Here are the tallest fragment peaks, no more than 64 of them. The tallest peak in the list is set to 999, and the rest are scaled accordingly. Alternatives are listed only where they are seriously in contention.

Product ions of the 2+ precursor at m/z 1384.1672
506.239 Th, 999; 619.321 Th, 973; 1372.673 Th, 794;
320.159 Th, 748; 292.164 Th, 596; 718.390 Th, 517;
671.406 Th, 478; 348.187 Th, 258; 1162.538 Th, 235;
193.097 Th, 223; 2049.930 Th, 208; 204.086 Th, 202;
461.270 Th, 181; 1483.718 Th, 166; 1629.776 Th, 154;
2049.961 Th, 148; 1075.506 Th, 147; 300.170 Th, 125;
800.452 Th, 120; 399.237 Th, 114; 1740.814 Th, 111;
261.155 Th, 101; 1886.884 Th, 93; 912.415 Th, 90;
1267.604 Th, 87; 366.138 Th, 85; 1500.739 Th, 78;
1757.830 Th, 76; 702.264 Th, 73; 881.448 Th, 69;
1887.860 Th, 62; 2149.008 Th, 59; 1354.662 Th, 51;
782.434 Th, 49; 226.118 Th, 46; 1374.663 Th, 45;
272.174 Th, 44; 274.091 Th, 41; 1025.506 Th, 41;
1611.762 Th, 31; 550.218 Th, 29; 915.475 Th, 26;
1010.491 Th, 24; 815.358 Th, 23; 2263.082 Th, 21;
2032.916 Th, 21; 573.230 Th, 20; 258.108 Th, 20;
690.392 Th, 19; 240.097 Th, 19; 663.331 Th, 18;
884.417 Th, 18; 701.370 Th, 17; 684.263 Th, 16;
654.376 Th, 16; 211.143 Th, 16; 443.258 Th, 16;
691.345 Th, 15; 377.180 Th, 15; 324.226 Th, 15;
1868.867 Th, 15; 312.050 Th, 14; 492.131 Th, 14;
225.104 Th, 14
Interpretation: [Carbamidomethyl]-YVWLVYEQEQPLSC[Carbamidomethyl]DEPILSNK
Estimated confidence: more likely than not, 75%
Close rivals: n/a
Measured neutral mass: 2766.320 Da
Labelled peaks:
y2 +NK 261.155
y3 +S 348.187
y4 +L 461.270
y6 +PI 671.406
y7 +E 800.452
y8 +D 915.475
y9 +C[Carbamidomethyl] 1075.506
y10 +S 1162.538
y12 +PL 1372.673
y13 +Q 1500.739
y14 +E 1629.776
y15 +Q 1757.830
y16 +E 1886.884
y17 +Y 2049.930
y18 +V 2149.008
b2 +[Carbamidomethyl]-YV 320.159
b3 +W 506.239
b4 +L 619.321
b5 +V 718.390
b6 +Y 881.448
b7 +E 1010.491
b9 +QE 1267.604
y4-H2O 443.258
y6-NH3 654.376
y7-H2O 782.434
y12-H2O 1354.662
y13-NH3 1483.718
y14-H2O 1611.762
y15-NH3 1740.814
y16-H2O 1868.867
y17-NH3 2032.916
a1 193.097
a2 292.164
a5 690.392
internal PL 211.143
internal QP 226.118
internal EQ-H2O 240.097
internal EQ 258.108
internal WL-CO 272.174
internal WL 300.170
internal PIL 324.226
internal VWL 399.237
internal PLSC[Carbamidomethyl]D 573.230

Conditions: The sample derives from Mus musculus. Sample details: strain: NOD; material: pancreatic islets. Proteolysis: trypsin. Acquisition was done on timsTOF. Charge deconvolution was applied to those fragments whose charge was readable.